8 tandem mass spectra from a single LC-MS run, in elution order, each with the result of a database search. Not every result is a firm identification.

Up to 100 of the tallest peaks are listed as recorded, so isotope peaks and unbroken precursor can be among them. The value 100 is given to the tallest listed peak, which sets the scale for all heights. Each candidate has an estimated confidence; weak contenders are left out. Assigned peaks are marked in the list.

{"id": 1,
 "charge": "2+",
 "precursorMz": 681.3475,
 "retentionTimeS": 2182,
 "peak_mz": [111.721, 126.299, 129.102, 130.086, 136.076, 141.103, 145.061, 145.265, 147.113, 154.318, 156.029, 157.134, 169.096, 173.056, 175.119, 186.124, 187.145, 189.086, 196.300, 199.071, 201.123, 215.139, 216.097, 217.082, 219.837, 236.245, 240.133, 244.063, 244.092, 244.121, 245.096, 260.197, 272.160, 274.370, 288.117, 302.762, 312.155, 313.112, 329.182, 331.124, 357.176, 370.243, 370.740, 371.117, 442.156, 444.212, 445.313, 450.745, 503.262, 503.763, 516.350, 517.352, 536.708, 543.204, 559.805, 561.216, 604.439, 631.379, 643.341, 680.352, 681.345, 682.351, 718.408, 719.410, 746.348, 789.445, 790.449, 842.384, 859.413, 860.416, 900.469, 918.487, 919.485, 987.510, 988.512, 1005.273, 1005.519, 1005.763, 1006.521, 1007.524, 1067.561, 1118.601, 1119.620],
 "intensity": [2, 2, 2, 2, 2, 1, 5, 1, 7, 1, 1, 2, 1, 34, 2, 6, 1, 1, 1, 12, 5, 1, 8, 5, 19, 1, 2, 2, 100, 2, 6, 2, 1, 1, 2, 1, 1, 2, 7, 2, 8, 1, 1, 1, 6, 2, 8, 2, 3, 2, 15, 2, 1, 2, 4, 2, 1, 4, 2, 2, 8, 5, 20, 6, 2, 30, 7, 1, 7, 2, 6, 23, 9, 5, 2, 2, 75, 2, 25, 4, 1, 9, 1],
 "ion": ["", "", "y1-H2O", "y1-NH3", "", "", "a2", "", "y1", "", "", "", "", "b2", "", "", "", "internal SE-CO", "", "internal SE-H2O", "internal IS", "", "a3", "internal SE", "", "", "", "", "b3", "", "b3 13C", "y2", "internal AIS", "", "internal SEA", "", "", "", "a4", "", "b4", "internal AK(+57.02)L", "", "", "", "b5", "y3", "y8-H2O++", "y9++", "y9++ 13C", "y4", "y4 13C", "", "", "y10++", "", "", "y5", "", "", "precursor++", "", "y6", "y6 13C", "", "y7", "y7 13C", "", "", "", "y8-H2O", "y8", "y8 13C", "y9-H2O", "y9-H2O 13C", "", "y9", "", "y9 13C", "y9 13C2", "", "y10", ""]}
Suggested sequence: DGAISEASDAK(+57.02)LK
Confidence in the match: 0.90
Other candidates: none
Intensity explained: 82%

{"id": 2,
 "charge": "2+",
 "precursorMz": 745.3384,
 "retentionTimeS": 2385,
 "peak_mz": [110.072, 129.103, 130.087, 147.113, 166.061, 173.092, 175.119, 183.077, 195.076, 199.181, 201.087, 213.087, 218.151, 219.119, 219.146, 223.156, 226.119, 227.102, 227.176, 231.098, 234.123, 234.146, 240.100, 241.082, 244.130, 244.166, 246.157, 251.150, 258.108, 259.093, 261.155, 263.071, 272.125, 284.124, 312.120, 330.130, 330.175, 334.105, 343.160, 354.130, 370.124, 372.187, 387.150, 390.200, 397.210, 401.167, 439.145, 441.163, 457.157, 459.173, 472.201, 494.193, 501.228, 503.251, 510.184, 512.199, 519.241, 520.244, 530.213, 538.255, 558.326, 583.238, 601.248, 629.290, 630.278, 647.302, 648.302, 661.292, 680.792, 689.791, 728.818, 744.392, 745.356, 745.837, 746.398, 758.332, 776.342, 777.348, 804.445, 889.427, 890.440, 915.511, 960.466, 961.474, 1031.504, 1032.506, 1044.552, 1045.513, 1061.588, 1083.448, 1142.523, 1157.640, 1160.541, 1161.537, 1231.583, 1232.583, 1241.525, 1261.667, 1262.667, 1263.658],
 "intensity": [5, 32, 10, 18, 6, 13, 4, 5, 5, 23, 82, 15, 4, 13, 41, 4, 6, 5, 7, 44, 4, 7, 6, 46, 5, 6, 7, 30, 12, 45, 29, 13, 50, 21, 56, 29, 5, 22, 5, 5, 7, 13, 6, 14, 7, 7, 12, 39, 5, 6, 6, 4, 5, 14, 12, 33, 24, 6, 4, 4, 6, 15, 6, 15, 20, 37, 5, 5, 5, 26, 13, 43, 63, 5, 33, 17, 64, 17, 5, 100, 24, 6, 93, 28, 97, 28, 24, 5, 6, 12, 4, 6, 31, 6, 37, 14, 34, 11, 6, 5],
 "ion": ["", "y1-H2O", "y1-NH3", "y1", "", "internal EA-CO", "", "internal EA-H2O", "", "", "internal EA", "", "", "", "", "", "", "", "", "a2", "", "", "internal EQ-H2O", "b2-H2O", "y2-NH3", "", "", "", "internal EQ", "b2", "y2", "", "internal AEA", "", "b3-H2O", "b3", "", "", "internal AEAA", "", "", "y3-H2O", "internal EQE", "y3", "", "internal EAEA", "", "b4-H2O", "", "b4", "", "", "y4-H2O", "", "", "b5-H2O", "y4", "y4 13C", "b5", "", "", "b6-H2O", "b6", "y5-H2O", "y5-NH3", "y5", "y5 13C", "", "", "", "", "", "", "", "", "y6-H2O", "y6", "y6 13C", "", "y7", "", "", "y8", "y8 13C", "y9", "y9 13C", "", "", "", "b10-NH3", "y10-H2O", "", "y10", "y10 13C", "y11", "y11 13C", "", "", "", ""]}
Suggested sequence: EEAEAALEQEENK
Confidence in the match: 0.99
Other candidates: none
Intensity explained: 66%

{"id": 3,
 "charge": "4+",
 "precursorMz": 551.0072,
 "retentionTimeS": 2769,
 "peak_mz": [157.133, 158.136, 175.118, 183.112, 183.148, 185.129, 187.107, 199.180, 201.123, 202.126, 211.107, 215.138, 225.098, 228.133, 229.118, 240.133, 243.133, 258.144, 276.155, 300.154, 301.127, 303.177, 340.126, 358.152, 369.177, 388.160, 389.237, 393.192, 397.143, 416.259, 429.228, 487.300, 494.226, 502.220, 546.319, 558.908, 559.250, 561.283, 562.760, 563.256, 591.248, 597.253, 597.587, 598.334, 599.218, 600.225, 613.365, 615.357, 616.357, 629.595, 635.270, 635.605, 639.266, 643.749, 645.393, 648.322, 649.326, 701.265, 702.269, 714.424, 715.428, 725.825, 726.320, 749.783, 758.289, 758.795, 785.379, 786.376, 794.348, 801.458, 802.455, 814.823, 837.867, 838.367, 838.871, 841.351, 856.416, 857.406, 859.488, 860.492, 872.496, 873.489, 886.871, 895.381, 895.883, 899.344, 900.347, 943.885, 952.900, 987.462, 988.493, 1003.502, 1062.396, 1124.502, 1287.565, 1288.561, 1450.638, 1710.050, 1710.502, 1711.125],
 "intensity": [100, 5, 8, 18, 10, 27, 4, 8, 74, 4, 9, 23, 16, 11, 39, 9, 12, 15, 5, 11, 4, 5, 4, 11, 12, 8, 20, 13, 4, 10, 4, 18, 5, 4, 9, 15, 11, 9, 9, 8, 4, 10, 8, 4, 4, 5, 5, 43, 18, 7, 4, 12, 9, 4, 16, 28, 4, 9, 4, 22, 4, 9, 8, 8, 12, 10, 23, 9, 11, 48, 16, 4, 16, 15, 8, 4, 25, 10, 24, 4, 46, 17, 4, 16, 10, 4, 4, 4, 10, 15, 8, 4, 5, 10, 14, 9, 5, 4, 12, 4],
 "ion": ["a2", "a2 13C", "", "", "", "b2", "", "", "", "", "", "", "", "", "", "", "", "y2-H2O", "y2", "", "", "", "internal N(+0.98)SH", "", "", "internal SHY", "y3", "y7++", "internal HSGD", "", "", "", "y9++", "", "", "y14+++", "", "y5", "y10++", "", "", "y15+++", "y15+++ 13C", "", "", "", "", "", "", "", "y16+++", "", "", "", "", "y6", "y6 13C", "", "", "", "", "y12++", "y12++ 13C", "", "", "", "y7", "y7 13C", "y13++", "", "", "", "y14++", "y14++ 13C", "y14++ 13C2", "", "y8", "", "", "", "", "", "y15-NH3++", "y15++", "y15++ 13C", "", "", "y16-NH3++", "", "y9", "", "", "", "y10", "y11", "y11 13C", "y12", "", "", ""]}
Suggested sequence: ALLNN(+0.98)SHYYHMAHSGDLEK
Confidence in the match: 0.90
Other candidates: ALLN(+0.98)NSHYYHMAHSGDLEK - 0.05
Too few site-determining ions to place the modification firmly.
Intensity explained: 39%

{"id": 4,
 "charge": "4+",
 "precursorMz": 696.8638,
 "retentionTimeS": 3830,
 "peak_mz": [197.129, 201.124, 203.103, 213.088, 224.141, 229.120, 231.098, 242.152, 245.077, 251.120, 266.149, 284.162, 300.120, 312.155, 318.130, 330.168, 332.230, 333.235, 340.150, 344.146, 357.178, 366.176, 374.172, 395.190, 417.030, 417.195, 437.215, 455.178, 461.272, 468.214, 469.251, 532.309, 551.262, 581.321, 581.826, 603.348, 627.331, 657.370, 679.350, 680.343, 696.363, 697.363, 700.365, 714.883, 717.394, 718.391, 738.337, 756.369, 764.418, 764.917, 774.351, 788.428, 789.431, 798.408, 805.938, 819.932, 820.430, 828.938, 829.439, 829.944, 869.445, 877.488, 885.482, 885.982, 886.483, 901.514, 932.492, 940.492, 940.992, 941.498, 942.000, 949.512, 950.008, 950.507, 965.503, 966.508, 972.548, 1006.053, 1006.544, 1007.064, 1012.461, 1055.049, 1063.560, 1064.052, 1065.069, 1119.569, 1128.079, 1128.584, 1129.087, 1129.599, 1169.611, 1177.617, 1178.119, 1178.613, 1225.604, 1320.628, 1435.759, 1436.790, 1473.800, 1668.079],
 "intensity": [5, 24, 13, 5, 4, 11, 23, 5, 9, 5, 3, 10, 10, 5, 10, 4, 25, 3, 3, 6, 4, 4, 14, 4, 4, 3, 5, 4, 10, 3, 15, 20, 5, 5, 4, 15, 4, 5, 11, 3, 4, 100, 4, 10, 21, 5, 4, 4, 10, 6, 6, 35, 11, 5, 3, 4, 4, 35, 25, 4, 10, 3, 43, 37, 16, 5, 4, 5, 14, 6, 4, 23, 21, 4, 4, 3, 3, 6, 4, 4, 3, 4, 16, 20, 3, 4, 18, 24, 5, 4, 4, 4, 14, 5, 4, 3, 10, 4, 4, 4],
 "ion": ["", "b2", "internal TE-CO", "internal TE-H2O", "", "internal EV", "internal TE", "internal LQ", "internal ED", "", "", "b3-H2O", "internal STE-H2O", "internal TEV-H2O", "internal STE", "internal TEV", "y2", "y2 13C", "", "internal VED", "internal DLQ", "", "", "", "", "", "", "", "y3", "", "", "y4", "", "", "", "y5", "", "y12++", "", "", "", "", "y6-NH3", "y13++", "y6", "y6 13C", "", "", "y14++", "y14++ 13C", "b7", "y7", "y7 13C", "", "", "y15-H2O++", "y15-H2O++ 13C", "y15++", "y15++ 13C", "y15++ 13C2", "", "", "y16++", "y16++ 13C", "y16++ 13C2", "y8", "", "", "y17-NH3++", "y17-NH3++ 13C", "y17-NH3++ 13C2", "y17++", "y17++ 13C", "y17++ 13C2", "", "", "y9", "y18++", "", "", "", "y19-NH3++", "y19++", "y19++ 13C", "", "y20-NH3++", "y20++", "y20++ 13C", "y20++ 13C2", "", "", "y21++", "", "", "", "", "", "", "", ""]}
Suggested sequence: LSTEVEDLQLEVDRANAIANAAEK(+57.02)K
Confidence in the match: 0.65
Other candidates: LSTEVEDLQLEVDRANAIANAAEKK(+57.02) - 0.05
Too few site-determining ions to place the modification firmly.

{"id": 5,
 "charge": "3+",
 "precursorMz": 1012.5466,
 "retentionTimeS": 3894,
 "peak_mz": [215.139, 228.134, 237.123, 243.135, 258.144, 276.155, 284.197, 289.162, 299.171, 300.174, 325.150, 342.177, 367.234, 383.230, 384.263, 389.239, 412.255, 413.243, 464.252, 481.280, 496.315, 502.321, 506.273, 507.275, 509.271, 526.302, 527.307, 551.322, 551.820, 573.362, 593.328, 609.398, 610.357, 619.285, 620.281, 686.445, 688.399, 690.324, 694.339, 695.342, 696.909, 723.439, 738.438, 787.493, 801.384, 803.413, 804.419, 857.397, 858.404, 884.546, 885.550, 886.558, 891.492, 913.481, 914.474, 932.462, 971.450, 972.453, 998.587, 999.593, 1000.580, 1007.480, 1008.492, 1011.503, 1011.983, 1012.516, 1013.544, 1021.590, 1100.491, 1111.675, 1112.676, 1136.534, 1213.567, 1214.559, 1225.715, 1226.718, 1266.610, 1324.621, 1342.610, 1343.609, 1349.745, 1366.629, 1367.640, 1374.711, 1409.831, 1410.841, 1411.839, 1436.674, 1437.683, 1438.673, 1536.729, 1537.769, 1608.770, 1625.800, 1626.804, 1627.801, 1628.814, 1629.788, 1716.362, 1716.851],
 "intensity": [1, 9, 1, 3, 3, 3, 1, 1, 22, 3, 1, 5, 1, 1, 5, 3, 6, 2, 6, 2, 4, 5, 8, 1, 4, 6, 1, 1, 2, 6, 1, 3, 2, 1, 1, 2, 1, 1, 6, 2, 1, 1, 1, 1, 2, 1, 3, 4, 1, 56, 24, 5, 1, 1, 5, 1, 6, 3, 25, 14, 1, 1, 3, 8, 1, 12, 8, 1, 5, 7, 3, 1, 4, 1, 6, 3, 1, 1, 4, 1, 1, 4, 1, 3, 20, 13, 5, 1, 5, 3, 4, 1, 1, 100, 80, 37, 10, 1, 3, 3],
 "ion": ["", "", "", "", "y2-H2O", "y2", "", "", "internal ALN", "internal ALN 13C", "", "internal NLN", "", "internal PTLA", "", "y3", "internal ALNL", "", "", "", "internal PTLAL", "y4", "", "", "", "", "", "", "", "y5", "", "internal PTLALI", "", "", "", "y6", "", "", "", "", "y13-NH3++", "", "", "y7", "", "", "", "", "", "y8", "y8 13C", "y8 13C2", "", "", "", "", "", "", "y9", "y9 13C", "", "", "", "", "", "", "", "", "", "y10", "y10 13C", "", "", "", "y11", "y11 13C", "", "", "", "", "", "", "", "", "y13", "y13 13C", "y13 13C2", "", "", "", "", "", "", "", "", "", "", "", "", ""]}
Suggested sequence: GSPGEGIDAVDLGDALRALNLNPTLALIEK with an M+3 precursor
Confidence in the match: 0.90
Other candidates: none
Intensity explained: 37%

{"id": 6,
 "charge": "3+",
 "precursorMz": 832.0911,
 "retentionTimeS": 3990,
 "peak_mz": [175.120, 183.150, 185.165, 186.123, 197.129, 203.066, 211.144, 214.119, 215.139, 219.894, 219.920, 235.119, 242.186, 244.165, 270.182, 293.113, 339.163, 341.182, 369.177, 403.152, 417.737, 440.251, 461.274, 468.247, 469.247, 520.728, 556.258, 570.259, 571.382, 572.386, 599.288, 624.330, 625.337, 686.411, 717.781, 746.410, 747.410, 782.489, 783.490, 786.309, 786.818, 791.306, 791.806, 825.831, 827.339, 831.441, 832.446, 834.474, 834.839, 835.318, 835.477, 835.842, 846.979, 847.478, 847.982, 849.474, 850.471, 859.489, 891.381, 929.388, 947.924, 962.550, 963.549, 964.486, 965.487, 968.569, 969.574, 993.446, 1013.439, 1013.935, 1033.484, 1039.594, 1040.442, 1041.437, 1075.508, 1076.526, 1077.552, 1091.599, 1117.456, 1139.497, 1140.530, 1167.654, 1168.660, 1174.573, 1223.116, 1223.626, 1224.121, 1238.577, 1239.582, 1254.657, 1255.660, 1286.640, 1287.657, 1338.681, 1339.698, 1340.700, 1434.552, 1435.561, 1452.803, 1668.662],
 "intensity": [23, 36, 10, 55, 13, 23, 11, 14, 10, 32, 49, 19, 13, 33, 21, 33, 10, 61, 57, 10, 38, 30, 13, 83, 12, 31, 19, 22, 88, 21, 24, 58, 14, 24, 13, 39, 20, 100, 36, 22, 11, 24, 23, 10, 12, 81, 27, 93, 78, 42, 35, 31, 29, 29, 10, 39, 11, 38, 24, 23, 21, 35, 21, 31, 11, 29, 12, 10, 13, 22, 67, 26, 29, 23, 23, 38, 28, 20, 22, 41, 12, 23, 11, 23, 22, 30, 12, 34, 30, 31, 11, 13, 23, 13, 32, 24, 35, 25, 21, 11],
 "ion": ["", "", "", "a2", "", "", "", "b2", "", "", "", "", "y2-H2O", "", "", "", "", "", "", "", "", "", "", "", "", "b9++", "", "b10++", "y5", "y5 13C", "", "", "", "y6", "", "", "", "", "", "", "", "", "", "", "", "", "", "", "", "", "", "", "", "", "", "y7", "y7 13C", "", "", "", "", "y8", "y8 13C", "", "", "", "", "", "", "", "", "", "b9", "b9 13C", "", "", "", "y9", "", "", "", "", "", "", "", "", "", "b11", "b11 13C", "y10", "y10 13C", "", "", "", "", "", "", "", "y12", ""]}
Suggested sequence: NVIDHQGM(+15.99)EVVYELYDPTILK with an M+2 precursor
Confidence in the match: 0.90
Other candidates: none
Intensity explained: 20%

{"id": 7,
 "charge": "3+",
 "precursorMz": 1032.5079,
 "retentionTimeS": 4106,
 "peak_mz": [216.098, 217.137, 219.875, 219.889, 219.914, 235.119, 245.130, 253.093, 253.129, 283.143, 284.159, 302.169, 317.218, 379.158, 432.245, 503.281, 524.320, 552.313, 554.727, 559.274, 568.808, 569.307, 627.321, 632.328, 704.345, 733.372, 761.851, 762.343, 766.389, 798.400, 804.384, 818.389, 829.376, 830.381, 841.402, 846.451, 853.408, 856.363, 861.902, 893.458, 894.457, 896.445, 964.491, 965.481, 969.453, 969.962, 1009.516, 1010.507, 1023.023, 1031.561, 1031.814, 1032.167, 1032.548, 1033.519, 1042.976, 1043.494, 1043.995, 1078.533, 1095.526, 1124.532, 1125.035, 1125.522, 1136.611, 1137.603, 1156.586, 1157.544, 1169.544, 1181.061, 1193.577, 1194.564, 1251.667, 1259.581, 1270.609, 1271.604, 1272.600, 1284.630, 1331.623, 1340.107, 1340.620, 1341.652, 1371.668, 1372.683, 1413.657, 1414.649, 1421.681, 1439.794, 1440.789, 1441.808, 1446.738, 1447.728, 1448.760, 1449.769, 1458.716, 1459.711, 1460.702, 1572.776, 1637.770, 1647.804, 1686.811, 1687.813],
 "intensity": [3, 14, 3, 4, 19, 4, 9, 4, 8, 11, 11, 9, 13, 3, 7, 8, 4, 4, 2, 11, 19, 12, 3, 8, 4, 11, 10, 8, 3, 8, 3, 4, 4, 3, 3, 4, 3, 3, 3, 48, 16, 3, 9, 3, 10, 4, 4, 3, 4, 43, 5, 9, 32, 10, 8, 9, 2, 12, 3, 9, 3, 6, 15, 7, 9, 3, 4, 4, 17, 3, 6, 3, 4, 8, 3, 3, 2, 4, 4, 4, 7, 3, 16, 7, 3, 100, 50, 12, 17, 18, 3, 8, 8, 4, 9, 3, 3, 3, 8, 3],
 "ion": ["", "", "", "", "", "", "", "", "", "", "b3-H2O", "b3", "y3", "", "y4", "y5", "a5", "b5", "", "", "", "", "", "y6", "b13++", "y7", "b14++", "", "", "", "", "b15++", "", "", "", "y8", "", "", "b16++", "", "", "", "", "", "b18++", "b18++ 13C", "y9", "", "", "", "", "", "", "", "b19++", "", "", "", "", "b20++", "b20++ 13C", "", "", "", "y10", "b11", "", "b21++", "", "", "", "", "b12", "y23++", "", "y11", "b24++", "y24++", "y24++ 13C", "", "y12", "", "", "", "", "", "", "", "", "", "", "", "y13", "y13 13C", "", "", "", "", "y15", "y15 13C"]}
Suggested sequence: SITLHDTATC(+57.02)GLHDLSSQFYLTEADIGK with an M+2 precursor
Confidence in the match: 0.99
Other candidates: none
Intensity explained: 23%

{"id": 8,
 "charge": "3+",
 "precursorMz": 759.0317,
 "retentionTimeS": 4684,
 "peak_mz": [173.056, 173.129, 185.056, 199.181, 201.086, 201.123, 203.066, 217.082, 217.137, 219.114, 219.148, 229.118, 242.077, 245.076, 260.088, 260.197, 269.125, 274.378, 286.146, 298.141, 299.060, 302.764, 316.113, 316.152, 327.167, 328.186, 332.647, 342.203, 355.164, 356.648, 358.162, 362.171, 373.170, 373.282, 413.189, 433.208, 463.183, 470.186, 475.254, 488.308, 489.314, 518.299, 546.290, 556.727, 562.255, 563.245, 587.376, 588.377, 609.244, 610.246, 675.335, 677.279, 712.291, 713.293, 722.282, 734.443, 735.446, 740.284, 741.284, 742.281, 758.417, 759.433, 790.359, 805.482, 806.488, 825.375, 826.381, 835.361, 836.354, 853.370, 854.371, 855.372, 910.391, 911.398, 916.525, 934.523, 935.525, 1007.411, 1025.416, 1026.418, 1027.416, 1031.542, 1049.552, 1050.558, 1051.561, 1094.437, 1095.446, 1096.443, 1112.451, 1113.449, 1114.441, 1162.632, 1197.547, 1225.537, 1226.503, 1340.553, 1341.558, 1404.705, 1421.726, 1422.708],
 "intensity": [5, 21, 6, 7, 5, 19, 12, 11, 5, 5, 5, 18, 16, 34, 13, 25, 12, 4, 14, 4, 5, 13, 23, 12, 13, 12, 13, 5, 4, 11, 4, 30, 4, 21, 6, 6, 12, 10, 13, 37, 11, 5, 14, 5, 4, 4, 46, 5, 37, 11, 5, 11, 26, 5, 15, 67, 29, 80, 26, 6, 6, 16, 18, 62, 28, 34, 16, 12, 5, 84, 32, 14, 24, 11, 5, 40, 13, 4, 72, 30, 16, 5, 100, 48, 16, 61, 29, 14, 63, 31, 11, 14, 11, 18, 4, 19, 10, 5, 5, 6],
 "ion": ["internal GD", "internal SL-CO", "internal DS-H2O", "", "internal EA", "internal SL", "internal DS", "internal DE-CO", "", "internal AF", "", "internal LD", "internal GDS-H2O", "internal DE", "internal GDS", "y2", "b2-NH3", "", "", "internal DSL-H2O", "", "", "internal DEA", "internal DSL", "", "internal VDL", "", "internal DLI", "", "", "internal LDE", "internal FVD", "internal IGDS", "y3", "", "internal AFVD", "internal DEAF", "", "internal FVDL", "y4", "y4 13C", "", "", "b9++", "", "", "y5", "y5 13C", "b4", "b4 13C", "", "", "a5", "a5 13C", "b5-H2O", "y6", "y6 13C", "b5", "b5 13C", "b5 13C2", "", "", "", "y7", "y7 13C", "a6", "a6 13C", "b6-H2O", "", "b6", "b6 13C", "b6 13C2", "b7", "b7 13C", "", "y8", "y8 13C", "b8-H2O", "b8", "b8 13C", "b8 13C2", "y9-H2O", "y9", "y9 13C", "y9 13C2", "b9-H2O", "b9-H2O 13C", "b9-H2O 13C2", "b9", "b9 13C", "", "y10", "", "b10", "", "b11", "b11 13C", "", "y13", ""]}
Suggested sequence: ERYC(+57.02)MIGDSLDEAFVDLIK with an M+1 precursor
Confidence in the match: 0.99
Other candidates: none
Intensity explained: 87%

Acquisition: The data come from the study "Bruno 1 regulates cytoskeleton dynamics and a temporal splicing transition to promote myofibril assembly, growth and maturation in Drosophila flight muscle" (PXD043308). Species of origin: Drosophila melanogaster. Dissected flight muscle (30 flies per sample) processed with iST kit (trypsin); peptides separated on 25 cm C18 nanoLC column, 100 min gradient; Q Exactive HF, data-dependent top-10 acquisition, label-free. Recorded for this sample: material: flight muscle. Protein digestion was performed with trypsin. MS/MS on Q Exactive HF, fragmentation by HCD.